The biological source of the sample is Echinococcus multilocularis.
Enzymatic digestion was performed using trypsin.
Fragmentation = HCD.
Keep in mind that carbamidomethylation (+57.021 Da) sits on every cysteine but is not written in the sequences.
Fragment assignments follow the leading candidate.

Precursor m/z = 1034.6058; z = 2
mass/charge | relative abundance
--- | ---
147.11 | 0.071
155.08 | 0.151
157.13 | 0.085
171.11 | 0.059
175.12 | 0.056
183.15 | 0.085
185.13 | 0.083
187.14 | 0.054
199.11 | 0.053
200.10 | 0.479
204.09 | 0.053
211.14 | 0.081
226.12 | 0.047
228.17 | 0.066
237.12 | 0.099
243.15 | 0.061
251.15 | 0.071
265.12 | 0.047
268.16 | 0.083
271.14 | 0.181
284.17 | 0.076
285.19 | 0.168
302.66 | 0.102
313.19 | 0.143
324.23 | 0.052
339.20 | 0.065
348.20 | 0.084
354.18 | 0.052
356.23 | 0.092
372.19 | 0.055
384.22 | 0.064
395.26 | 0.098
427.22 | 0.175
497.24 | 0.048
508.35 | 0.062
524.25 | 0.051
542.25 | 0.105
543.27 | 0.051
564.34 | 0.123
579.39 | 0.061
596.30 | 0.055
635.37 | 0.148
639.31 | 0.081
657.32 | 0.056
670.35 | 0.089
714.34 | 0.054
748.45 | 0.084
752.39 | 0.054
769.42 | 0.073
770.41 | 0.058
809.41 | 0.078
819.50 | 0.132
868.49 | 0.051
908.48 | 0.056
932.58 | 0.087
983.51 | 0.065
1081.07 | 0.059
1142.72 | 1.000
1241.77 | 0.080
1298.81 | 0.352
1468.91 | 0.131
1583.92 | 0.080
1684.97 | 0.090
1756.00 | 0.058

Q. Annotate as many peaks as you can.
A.
| m/z | ion |
|---|---|
| 147.11 | y1 |
| 157.13 | int(AI-CO) |
| 171.11 | int(GL) |
| 183.15 | int(PI-CO) |
| 185.13 | int(AI) |
| 200.10 | b3 |
| 211.14 | int(PI) |
| 285.19 | a4 |
| 313.19 | b4 |
| 324.23 | int(PII) |
| 356.23 | a5 |
| 384.22 | b5 |
| 395.26 | int(PIIA) |
| 508.35 | int(PIIAL) |
| 564.34 | y5 |
| 579.39 | int(PIIALA) |
| 635.37 | y6 |
| 639.31 | b8-H2O |
| 657.32 | b8 |
| 748.45 | y7 |
| 752.39 | b9-H2O |
| 770.41 | b9 |
| 809.41 | b10-H2O |
| 819.50 | y8 |
| 908.48 | b11-H2O |
| 932.58 | y9 |
| 1142.72 | y11 |
| 1241.77 | y12 |
| 1298.81 | y13 |
| 1468.91 | y15 |
| 1583.92 | y16 |
| 1684.97 | y17 |
| 1756.00 | y18 |

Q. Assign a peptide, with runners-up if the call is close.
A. GAAIATDGLGVPIIALASTTKK
ID confidence: high, 99%
Other contenders: none close

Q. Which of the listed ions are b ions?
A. b3, b4, b5, b8 and b9.

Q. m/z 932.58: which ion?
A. mz=932.58; ion=y9; description=the last 9 residues (IALASTTKK), charge 1+

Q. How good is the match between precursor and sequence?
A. Calculation gives m/z 1034.6043, hence an error of +1.5 ppm.